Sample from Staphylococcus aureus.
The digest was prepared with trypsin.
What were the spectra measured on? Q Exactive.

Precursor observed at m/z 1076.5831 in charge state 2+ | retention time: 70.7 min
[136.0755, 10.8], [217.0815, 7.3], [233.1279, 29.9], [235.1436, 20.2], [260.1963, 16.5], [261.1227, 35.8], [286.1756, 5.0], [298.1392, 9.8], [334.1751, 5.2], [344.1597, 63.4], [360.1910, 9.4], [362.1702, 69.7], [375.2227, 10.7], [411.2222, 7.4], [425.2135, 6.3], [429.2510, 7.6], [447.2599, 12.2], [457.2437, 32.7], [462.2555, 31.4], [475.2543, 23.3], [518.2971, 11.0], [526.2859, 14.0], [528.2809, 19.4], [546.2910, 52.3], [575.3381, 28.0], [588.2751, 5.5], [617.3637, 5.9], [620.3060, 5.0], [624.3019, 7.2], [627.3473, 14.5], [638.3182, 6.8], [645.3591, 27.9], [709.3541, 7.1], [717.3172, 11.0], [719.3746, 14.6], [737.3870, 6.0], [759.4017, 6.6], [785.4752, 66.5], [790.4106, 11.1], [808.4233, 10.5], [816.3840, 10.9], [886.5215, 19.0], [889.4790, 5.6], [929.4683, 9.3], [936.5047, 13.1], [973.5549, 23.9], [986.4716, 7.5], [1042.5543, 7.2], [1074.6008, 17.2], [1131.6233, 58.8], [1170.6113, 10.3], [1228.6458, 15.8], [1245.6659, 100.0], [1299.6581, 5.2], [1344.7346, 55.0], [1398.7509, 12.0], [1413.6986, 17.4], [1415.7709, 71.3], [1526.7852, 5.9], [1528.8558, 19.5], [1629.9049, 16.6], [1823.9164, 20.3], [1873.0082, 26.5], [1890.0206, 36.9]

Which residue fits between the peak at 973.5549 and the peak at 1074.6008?
The spacing of 101.0459 matches threonine (T), whose residue mass is 101.0477.

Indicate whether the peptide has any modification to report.
No.

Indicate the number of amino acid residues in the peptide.
Length: 20 residues.

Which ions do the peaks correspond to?
* 136.0755 = immonium Y
* 233.1279 = int. PY-28
* 235.1436 = a2
* 260.1963 = y2
* 261.1227 = int. PY
* 286.1756 = int. TIA
* 344.1597 = int. PYT-18
* 360.1910 = b3
* 362.1702 = int. PYT
* 375.2227 = y3
* 462.2555 = y4
* 475.2543 = int. PYTI
* 526.2859 = int. PILSD
* 546.2910 = int. PYTIA
* 575.3381 = y5
* 624.3019 = b5
* 645.3591 = int. PYTIAV
* 719.3746 = b6-18
* 737.3870 = b6
* 785.4752 = y7
* 790.4106 = b7-18
* 808.4233 = b7
* 886.5215 = y8
* 889.4790 = b8-18
* 936.5047 = y18-18^2
* 973.5549 = y9
* 1074.6008 = y10
* 1131.6233 = y11
* 1228.6458 = y12-17
* 1245.6659 = y12
* 1344.7346 = y13
* 1398.7509 = y14-17
* 1415.7709 = y14
* 1528.8558 = y15
* 1629.9049 = y16
* 1890.0206 = y18

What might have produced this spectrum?
YVPYTIAVNGTSTPILSDLK (confidence 99%)
Further peaks fit a co-eluting peptide: SELPAEINEQLIVEYYSR, charge 2, m/z 1077.04; its peaks: b2 217.0815, y3 425.2135, y4 588.2751, y5 717.3172, y6 816.3840, y7 929.4683, y8 1042.5543, y9 1170.6113, y10 1299.6581, y11 1413.6986, y12 1526.7852, y15 1823.9164